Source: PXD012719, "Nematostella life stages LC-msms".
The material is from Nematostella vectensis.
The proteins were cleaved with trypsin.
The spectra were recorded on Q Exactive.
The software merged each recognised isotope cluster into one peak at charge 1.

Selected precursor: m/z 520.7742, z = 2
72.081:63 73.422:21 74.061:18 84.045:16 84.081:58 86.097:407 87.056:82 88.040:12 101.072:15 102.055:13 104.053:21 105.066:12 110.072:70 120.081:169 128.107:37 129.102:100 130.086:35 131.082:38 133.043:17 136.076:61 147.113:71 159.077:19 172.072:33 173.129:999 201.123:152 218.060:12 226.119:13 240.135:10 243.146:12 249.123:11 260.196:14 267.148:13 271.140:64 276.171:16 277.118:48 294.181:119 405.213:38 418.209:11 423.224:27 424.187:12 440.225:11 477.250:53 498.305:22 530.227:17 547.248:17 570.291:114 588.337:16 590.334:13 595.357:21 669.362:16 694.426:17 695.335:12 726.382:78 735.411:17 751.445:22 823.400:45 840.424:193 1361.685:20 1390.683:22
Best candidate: SAFFELAGAK
Confidence in the match: very high
Elemental formula: C49H73N11O14 | Calculated monoisotopic mass: 1039.5338 Da | Precursor mass error: +0.0 ppm | Share of listed intensity explained: 32% | Species: Nematostella vectensis | Observed mass: 1039.534 Da
Fragment assignments:
L/I immonium	86.10
F immonium	120.08
y2-NH3	201.12
y1-H2O	129.10
y1	147.11
K-NH3 immonium	84.08
b8	823.40
a2	131.08
y1-NH3	130.09
b2	159.08
y7	735.41
y6	588.34
E-H2O immonium	84.05
E immonium	102.06
b6	695.34
FFE internal	424.19